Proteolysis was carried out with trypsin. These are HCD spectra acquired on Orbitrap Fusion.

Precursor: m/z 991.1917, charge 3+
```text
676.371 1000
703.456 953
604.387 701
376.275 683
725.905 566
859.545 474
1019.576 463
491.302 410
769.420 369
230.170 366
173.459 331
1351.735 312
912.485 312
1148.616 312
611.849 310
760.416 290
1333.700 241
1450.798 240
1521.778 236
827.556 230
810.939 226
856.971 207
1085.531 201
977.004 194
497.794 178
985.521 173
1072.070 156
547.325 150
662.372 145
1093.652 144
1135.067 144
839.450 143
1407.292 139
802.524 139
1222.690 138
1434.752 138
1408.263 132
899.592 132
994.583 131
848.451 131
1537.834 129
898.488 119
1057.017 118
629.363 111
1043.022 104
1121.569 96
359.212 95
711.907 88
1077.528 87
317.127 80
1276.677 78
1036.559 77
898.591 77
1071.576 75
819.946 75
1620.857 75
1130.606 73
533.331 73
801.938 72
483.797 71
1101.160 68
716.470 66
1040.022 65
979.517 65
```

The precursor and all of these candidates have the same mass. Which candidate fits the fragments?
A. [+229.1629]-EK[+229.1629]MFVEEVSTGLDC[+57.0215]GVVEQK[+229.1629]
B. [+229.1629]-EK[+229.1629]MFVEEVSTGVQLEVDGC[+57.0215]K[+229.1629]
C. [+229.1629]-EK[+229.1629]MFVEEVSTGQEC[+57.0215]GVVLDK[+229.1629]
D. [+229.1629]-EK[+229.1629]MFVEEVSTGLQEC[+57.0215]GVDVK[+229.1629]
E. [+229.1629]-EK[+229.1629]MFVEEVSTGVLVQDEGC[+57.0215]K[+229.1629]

C, i.e. [+229.1629]-EK[+229.1629]MFVEEVSTGQEC[+57.0215]GVVLDK[+229.1629].

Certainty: probable
Labelled peaks:
b7++ 676.37
y4 703.46
y3 604.39
y1 376.28
b8++ 725.91
y6 859.55
y7 1019.58
y2 491.30
b9++ 769.42
cleaved tag 230.17
b7 1351.74
b12++ 912.49
y8 1148.62
b6++ 611.85
b9-H2O++ 760.42
y10 1333.70
b8 1450.80
y12 1521.78
b15++ 1085.53
b13++ 977.00
b4++ 497.79
prec-NH3+++ 985.52
b5++ 547.33
b5 1093.65
b16++ 1135.07
b11-H2O++ 839.45
y5 802.52
b6 1222.69
y11 1434.75
b4 994.58
b11++ 848.45
b9 1537.83
b14++ 1057.02
b1 359.21
internal C[+57.0215]GV 317.13
y9 1276.68
b10++ 819.95
y13 1620.86
y8-H2O 1130.61
b2 716.47